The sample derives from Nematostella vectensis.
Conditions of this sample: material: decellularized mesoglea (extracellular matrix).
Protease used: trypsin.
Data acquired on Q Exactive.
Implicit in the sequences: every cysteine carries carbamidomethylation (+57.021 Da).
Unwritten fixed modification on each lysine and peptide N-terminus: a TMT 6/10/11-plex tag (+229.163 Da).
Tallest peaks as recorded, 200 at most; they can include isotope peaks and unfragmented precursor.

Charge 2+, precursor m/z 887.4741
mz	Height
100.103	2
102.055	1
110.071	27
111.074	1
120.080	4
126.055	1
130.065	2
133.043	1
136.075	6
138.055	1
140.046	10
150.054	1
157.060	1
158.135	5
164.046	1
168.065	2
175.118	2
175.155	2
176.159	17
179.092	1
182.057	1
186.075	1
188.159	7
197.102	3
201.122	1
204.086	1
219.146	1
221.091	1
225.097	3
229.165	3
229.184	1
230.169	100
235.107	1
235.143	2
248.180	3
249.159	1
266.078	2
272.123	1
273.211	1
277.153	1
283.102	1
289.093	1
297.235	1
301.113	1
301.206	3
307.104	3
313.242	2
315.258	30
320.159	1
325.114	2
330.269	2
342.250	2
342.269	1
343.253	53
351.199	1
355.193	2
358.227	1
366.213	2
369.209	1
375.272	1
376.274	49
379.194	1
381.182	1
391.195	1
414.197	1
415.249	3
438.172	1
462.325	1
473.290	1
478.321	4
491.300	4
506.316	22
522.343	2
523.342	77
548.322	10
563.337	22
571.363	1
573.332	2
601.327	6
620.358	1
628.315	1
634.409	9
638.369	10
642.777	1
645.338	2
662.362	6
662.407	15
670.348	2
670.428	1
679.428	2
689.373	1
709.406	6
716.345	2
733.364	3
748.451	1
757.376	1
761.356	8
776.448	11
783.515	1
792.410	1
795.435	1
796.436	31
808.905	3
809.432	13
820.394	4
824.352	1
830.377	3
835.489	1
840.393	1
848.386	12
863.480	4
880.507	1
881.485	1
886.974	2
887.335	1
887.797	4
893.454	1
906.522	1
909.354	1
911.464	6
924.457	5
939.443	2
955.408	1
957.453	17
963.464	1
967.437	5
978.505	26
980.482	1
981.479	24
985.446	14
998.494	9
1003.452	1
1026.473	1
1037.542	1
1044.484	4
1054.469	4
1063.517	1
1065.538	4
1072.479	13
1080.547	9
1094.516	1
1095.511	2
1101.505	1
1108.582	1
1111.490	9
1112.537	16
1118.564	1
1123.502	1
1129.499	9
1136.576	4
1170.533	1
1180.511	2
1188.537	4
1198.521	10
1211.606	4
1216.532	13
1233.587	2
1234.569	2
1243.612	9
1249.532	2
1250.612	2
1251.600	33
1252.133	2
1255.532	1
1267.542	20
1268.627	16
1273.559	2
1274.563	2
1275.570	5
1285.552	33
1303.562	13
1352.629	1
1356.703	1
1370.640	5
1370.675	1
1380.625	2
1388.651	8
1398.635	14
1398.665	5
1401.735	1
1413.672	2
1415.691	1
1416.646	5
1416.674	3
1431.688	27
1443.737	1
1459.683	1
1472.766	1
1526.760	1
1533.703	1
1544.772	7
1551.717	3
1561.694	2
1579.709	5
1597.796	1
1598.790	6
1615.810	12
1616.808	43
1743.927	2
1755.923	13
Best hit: IYGVNSDSADFK - 99%
Monoisotopic mass: 1772.9351 Da
Mass error: -0.8 ppm
Share of listed intensity explained: 50%
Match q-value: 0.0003
Source protein: Phosphoinositide phospholipase C (NEMVEDRAFT_v1g114299, A7SDH9)
Residues: 572-583
Precursor neutral mass: 1772.934 Da
Order not shown by the fragments: none
Annotated peaks: 120.080 -> imm(F), 136.075 -> imm(Y), 221.091 -> int. YG, 230.169 -> intact tag, 315.258 -> a1, 320.159 -> int. YGV, 343.253 -> b1, 376.274 -> y1, 478.321 -> a2, 506.316 -> b2, 523.342 -> y2, 563.337 -> b3, 620.358 -> y3-H2O, 634.409 -> a4, 638.369 -> y3, 662.407 -> b4, 709.406 -> y4, 716.345 -> y11^2, 748.451 -> a5, 776.448 -> b5, 796.436 -> y5, 835.489 -> a6, 863.480 -> b6, 893.454 -> y6-H2O, 911.464 -> y6, 978.505 -> b7, 980.482 -> y7-H2O, 998.494 -> y7, 1037.542 -> a8, 1065.538 -> b8, 1095.511 -> y8-NH3, 1108.582 -> a9, 1112.537 -> y8, 1118.564 -> b9-H2O, 1136.576 -> b9, 1211.606 -> y9, 1233.587 -> b10-H2O, 1234.569 -> b10-NH3, 1250.612 -> y10-H2O, 1251.600 -> b10, 1268.627 -> y10, 1370.675 -> a11, 1398.665 -> b11, 1413.672 -> y11-H2O, 1431.688 -> y11